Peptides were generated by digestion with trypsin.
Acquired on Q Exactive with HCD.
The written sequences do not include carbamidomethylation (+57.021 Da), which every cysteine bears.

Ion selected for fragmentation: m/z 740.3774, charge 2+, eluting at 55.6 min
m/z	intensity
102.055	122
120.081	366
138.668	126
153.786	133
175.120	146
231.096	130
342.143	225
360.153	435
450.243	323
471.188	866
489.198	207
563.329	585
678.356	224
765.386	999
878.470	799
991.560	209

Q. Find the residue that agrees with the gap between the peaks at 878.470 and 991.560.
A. A residue mass of 113.084, that of leucine or isoleucine (L/I), matches the observed gap of 113.090.

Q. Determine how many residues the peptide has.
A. The peptide is 13 residues long.

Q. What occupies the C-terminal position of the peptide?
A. Arginine, written R.

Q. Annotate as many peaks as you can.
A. 175.120 = y1 +R | 450.243 = y4 +GFA | 563.329 = y5 +I | 678.356 = y6 +D | 765.386 = y7 +S | 878.470 = y8 +L | 991.560 = y9 +L | 360.153 = b3 +[Gln->pyro-Glu]-QFT | 489.198 = b4 +E | 342.143 = b3-H2O | 471.188 = b4-H2O | 231.096 = internal TE | 102.055 = imm E | 120.081 = imm F

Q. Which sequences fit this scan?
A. [Gln->pyro-Glu]-QFTELLSDIGFAR
Estimated probability: 99%